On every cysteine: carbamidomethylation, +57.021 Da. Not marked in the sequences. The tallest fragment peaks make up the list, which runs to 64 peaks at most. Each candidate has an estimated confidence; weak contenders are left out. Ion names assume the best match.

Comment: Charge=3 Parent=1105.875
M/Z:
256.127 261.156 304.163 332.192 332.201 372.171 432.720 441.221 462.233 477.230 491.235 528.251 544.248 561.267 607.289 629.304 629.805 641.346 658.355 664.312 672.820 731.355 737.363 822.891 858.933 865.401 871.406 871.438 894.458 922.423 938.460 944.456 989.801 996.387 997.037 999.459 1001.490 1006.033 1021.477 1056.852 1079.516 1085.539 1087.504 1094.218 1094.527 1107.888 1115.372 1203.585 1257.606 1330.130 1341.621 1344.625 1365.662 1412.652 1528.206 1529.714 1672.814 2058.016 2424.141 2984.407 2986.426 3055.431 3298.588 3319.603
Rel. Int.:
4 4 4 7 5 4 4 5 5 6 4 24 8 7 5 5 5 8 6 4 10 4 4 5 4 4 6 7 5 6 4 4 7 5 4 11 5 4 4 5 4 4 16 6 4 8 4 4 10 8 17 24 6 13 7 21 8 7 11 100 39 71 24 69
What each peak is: 304.163 -> y2 +ER; 441.221 -> y3 +H; 528.251 -> y4 +S; 641.346 -> y5 +L; 871.438 -> y7 +TE; 1087.504 -> y9 +SE; 544.248 -> y9 2+; 1257.606 -> y11 +GL; 629.304 -> y11 2+; 1344.625 -> y12 +S; 672.820 -> y12 2+; 2424.141 -> y22; 2984.407 -> y28; 3055.431 -> y29 +A; 1528.206 -> y29 2+; 1056.852 -> y30 3+ +L; 261.156 -> b2 +FL; 332.201 -> b3 +A; 658.355 -> b7; 737.363 -> b14 2+; 1672.814 -> b16 +QA; 664.312 -> y12-NH3 2+; 1203.585 -> y22-H2O 2+; 1021.477 -> b20-NH3 2+; 256.127 -> int PGT; 561.267 -> int PGTAYA; 629.805 -> y11 2+ iso1
Peptide candidates: {"FLAPGTAYAHIAMEQAIADSGLSETELSHER": 0.45, "FLAPGTAYAHIAMEQAIADSGLSETEISHER": 0.45}
These differ only by I and L, which have the same mass.

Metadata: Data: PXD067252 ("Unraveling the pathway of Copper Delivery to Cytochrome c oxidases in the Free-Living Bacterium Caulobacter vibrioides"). Taxon: Caulobacter vibrioides NA1000. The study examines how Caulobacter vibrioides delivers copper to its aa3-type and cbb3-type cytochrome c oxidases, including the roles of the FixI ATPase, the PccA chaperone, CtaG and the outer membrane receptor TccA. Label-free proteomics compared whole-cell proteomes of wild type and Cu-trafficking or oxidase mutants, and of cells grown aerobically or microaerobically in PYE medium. Enzyme: trypsin. The instrument in this experiment was timsTOF Pro.